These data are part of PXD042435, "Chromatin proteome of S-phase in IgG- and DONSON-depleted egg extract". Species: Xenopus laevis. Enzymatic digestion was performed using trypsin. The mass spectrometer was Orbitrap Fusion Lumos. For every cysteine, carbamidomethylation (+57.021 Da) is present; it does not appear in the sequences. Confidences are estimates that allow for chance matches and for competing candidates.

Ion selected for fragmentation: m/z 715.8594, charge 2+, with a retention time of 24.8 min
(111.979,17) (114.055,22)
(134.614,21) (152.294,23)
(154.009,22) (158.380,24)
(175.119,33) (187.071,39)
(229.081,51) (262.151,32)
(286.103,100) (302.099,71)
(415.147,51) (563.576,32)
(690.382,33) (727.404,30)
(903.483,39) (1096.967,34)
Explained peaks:
286.103 b3
302.099 int(DGE)
229.081 b2
415.147 b4
187.071 int(GE)
903.483 y8
690.382 y6
175.119 y1
262.151 y2
114.055 b1
Candidate: (ac)-ADGELNVDSLISR [firm, 99%]
PTMs: acetylation on the N-terminus; Molecular formula: C59H99N17O24; Theoretical neutral mass: 1429.7049 Da; Precursor error: -0.4 ppm; Bond coverage: 8 of 12; Source protein: Serine/threonine-protein phosphatase PP1-beta catalytic subunit (ppp1cb, Q6GQL2); Protein positions: 2-14; Organism: Xenopus laevis; Order not shown by the fragments: N6-V7, D8-I11